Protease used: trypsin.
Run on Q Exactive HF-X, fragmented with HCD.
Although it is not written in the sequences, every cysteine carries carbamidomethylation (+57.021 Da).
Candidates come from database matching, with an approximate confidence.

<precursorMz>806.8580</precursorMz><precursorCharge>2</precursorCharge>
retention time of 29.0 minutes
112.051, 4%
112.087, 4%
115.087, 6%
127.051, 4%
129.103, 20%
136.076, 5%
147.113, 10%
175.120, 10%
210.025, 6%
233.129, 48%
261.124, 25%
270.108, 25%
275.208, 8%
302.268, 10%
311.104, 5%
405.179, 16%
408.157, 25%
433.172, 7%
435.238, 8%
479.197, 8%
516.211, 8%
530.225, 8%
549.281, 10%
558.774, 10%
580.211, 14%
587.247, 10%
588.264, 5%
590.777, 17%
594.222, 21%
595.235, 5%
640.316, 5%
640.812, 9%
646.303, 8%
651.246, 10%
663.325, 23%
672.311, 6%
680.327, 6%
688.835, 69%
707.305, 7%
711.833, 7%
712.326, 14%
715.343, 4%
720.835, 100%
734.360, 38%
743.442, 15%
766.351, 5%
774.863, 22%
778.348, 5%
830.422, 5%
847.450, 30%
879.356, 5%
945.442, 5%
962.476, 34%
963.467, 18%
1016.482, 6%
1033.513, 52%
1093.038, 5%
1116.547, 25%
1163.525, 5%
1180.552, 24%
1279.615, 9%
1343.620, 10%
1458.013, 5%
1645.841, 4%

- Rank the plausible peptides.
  {"GDPYM[Oxidation]ADIANNCKK": "99%"}

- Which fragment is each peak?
  147.113 y(1) +K | 275.208 y(2) +K | 435.238 y(3) +C | 549.281 y(4) +N | 663.325 y(5) +N | 734.360 y(6) +A | 847.450 y(7) +I | 962.476 y(8) +D | 1033.513 y(9) +A | 1180.552 y(10) +M[Oxidation] | 590.777 y(10)^2 | 1343.620 y(11) +Y | 672.311 y(11)^2 | 720.835 y(12)^2 +P | 778.348 y(13)^2 +D | 270.108 b(3) +GDP | 433.172 b(4) +Y | 580.211 b(5) +M[Oxidation] | 651.246 b(6) +A | 879.356 b(8) +DI | 129.103 y(1)-18 | 646.303 y(5)-17 | 830.422 y(7)-17 | 945.442 y(8)-17 | 1016.482 y(9)-17 | 1116.547 y(10)-64 | 1163.525 y(10)-17 | 558.774 y(10)-64^2 | 1279.615 y(11)-64 | 688.835 y(12)-64^2 | 711.833 y(12)-18^2 | 712.326 y(12)-17^2 | 516.211 b(5)-64 | 587.247 b(6)-64 | 405.179 a(4) | 774.863 prec-64^2 | 233.129 int(PY-28) | 261.124 int(PY) | 311.104 int(YM[Oxidation]) | 408.157 int(PYM[Oxidation]) | 479.197 int(PYM[Oxidation]A) | 594.222 int(PYM[Oxidation]AD) | 707.305 int(PYM[Oxidation]ADI) | 136.076 imm. Y

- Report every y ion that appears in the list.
  y1, y2, y3, y4, y5, y6, y7, y8, y9, y10, y11, y12 and y13.

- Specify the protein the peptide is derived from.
  Photosystem II 11 kDa protein (PSB, D8LJ72), residues 126 to 139.

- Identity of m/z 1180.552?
  m/z 1180.552 represents y(10), namely the last 10 residues (MADIANNCKK), charge 1+.